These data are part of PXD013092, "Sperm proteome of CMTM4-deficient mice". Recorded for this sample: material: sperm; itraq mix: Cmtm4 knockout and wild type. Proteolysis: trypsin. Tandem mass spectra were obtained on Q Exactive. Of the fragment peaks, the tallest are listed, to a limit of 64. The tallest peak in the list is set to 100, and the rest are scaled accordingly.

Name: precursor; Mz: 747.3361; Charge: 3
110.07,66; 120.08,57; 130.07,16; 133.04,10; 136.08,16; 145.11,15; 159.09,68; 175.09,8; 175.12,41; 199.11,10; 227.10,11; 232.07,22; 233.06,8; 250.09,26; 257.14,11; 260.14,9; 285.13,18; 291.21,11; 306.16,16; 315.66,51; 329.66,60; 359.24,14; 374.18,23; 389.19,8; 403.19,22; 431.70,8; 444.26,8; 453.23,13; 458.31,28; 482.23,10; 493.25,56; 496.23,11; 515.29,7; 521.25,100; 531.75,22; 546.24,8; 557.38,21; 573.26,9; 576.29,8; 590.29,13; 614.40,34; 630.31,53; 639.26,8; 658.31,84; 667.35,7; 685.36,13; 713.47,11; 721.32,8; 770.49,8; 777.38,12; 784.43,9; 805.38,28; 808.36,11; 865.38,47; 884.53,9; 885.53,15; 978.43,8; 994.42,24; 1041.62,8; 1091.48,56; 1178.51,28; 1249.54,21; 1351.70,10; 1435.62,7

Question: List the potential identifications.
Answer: (itraq4)-DNFHFWASPEGSMHFMR
Confidence in the match: 99%
Competing matches: none

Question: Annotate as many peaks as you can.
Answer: immonium H at 110.07, immonium F at 120.08, cleaved tag at 145.11, immonium W at 159.09, y1 at 175.12, int PE-CO at 199.11, int PE at 227.10, int FH-CO at 257.14, b1 at 260.14, int FH at 285.13, y2 at 306.16, b4++ at 329.66, b2 at 374.18, b5++ at 403.19, y3 at 453.23, a3 at 493.25, b6++ at 496.23, b3 at 521.25, b7++ at 531.75, y9++ at 546.24, y4-NH3 at 573.26, y4 at 590.29, a4 at 630.31, int PEGSMH at 639.26, b4 at 658.31, y5 at 721.32, a5 at 777.38, b5 at 805.38, y6 at 808.36, y7 at 865.38, y8 at 994.42, y9 at 1091.48, y10 at 1178.51, y11 at 1249.54, y12 at 1435.62